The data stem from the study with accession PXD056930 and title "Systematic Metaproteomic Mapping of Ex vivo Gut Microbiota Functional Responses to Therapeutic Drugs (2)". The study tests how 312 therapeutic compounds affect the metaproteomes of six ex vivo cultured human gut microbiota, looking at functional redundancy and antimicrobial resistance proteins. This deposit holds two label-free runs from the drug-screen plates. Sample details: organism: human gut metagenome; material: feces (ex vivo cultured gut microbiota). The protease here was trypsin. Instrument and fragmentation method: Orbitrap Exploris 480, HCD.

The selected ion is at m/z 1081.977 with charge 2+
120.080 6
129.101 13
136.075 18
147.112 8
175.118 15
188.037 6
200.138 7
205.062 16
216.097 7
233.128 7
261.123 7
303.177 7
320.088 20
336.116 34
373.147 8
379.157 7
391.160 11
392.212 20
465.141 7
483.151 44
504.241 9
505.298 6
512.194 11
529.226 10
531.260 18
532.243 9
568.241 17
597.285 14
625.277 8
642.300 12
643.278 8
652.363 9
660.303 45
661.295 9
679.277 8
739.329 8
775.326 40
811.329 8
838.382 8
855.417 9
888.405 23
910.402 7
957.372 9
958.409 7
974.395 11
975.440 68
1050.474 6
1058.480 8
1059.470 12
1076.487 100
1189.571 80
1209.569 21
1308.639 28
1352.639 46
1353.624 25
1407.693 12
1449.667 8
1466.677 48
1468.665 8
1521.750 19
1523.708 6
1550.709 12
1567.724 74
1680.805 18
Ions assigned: imm Y = 136.075; y1 = 175.118; GM(+15.99) internal = 205.062; TN internal = 216.097; M(+15.99)I-CO internal = 233.128; M(+15.99)I internal = 261.123; y2 = 303.177; DGM(+15.99) internal = 320.088; b3 = 336.116; TNY internal = 379.157; b4-H2O = 465.141; b4 = 483.151; y4 = 531.260; y5-NH3 = 643.278; y5 = 660.303; b6-H2O = 679.277; y6 = 775.326; b7 = 811.329; y7 = 888.405; y8-NH3 = 958.409; b8 = 974.395; y8 = 975.440; y9-H2O = 1058.480; y9-NH3 = 1059.470; y9 = 1076.487; y10 = 1189.571; y11 = 1352.639; y12-NH3 = 1449.667; y12 = 1466.677; y13-NH3 = 1550.709; y13 = 1567.724; y14 = 1680.805
Peptide candidates: {"YDGM(+15.99)ITNYLTSLDENNQR": "90%"}
Formula: C90H139N25O35S | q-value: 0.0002 | Order not fixed by the main ion series: Y1-G3
Likely also present: LGEDNINVVEGNEQFISASK (2+, m/z 1082.04): y1 = 147.112; y4 = 392.212; y5 = 505.298; y6 = 652.363; b8 = 855.417; y11 = 1209.569; y12 = 1308.639; y13 = 1407.693; y14 = 1521.750